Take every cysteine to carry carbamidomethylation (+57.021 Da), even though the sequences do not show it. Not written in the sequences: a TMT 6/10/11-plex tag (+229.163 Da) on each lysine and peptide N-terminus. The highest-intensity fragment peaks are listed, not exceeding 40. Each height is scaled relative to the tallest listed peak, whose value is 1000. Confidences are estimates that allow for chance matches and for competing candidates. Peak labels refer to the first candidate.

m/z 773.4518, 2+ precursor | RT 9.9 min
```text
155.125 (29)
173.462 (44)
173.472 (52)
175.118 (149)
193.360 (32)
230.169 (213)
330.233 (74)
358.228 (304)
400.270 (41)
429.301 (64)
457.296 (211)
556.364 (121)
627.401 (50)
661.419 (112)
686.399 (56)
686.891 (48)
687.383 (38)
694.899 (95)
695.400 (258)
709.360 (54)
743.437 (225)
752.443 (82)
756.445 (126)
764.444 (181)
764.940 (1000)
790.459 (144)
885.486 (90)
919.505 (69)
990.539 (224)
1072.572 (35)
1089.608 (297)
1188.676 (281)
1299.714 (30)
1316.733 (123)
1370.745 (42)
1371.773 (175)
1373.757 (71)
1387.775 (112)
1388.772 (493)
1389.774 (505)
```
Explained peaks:
175.118 y(1)
661.419 y(3)
790.459 y(4)
919.505 y(5)
990.539 y(6)
1089.608 y(7)
1188.676 y(8)
358.228 b(1)
457.296 b(2)
556.364 b(3)
627.401 b(4)
756.445 b(5)
885.486 b(6)
1371.773 b(8)
686.399 b(8)^2+
1072.572 y(7)-NH3
330.233 a(1)
429.301 a(2)
764.444 parent-H2O^2+
764.940 parent-NH3^2+
687.383 internal-AEEK
230.169 tag ion
Best hit: QVVAEEKER (99%)
PTMs: only the fixed ones
Chemical formula: C61[13C]8H118N16[15N]2O21
Monoisotopic mass: 1544.8928 Da
Intensity explained: 63%
From protein: Cytochrome b-c1 complex subunit 7 (CTHT_0063540, G0SEF3)
Residues: 106-114
Species: Chaetomium thermophilum
Precursor neutral mass: 1544.889 Da

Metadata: In terms of species, the sample is from Thermochaetoides thermophila. Sample details: strain: CGMCC 3.17990; material: mycelium; medium: CCM medium; time: 3 days growth; temperature: 30, 50 and 55 °C mixed in one TMT set; fraction: 7. The protease here was trypsin. Which instrument and fragmentation? Q Exactive Plus and HCD.